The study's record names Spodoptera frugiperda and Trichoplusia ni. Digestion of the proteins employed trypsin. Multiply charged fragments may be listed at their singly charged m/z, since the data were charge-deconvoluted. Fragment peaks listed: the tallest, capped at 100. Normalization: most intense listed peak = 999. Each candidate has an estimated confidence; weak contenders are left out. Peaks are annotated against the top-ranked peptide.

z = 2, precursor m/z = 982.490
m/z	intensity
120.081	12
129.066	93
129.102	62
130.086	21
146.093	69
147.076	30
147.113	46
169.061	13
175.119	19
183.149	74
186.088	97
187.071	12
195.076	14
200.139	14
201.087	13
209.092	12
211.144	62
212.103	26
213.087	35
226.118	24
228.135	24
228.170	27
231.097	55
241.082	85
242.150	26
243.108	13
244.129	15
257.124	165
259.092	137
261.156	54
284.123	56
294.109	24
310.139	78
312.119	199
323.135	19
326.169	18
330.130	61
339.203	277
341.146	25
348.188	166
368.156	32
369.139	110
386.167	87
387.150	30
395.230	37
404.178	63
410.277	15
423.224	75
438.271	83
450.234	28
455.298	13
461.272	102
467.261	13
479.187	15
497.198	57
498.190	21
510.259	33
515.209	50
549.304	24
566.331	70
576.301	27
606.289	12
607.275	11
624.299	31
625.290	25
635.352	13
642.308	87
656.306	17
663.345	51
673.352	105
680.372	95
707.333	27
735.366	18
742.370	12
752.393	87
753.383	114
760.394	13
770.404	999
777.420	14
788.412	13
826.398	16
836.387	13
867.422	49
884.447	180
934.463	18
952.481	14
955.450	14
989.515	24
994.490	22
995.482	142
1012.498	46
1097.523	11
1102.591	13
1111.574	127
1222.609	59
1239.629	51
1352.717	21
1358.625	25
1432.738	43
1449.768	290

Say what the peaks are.
147.113 y(1)
261.156 y(2)
348.188 y(3)
461.272 y(4)
576.301 y(5)
673.352 y(6)
770.404 y(7)
884.447 y(8)
1012.498 y(9)
1111.574 y(10)
1239.629 y(11)
1352.717 y(12)
1449.768 y(13)
259.092 b(2)
330.130 b(3)
387.150 b(4)
515.209 b(5)
952.481 b(9)
129.102 y(1)-H2O
130.086 y(1)-NH3
244.129 y(2)-NH3
752.393 y(7)-H2O
753.383 y(7)-NH3
867.422 y(8)-NH3
994.490 y(9)-H2O
995.482 y(9)-NH3
1222.609 y(11)-NH3
1432.738 y(13)-NH3
241.082 b(2)-H2O
312.119 b(3)-H2O
369.139 b(4)-H2O
497.198 b(5)-H2O
707.333 b(7)-H2O
934.463 b(9)-H2O
231.097 a(2)
129.066 internal AG
183.149 internal PL-CO
186.088 internal GQ
200.139 internal QV-CO
201.087 internal EA
211.144 internal PL
212.103 internal NP
213.087 internal PD
226.118 internal QP
228.135 internal QV
242.150 internal LQ
243.108 internal QN
257.124 internal AGQ
310.139 internal PPD
326.169 internal PDI
339.203 internal QPL
386.167 internal EAGQ
423.224 internal PPDI
438.271 internal PLQV
467.261 internal QPLQ
510.259 internal PPDIS
566.331 internal PLQVQ
624.299 internal PPDISN
680.372 internal PLQVQN

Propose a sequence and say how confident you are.
EEAGQPLQVQNPPDISNK
Match confidence: almost certain

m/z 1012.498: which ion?
mz=1012.498; ion=y(9); description=the last 9 residues (QNPPDISNK), charge 1+

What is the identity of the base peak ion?
The identity of the m/z 770.404 peak is y(7): the last 7 residues (PPDISNK), charge 1+.

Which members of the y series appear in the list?
y1, y2, y3, y4, y5, y6, y7, y8, y9, y10, y11, y12 and y13.

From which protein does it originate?
[histone H3]-lysine(4) N-trimethyltransferase (LOC118274518, A0A9R0EX49, Spodoptera frugiperda), residues 754 to 771; the same sequence is also encoded elsewhere (other genes: 1).